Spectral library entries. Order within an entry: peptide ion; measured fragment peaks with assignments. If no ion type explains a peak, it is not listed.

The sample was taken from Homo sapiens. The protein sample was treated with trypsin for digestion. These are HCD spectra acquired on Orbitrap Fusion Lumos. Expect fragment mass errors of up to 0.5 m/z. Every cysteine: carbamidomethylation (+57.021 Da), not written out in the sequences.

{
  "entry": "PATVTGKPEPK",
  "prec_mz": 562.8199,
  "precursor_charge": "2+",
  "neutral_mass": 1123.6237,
  "mass": [129.1, 141.1, 147.1, 169.0, 226.1, 244.1, 252.1, 270.1, 341.2, 351.2, 369.2, 452.2, 470.2, 514.5, 655.3, 756.3, 855.4, 881.4, 956.4, 1027.5],
  "abundance": [45, 54, 20, 68, 31, 100, 35, 67, 23, 17, 18, 15, 73, 39, 39, 81, 39, 20, 50, 23],
  "assignment": ["y1-H2O", "a2", "y1", "b2", "y2-H2O", "y2", "b3-H2O", "b3", "a4", "b4-H2O", "b4", "b5-H2O or y4-H2O", "y4 or b5", "y10++", "y6", "y7", "y8", "b9", "y9", "y10"]
}
ID confidence: 99%